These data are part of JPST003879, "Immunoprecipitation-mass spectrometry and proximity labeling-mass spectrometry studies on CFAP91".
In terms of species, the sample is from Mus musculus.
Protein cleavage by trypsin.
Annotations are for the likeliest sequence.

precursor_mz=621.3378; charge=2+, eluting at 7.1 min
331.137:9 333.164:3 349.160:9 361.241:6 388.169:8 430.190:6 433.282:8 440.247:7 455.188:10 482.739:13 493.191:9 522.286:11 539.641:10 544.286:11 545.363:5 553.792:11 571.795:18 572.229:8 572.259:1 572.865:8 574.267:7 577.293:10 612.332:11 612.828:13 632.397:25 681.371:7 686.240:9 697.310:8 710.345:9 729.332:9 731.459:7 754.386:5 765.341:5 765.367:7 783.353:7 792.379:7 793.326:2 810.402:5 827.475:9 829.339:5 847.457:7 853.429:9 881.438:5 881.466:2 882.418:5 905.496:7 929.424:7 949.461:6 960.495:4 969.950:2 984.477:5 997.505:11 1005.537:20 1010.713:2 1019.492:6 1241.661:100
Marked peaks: y3 +TLK = 361.24; y5 +LA = 545.36; y6 +S = 632.40; y7 +V = 731.46; y9 +NC[+57.0215] = 1005.54; y10++ +H = 571.80; b6 = 697.31; b6++ = 349.16; b7 +L = 810.40; b8 +A = 881.44; b3-H2O = 333.16; b4-H2O = 493.19; b7-H2O = 792.38; b9-H2O++ = 482.74; a8 = 853.43; prec-H2O++ = 612.33; prec-NH3++ = 612.83; prec = 1241.66
Matches:
1. VHNC[+57.0215]VSLATLK, almost certain
Monoisotopic mass: 1240.6598 Da | Mass error: +1.0 ppm | Intensity explained: 51% | Observed mass: 1240.661 Da | Residues the ladder does not order: N3-C4, T9-K11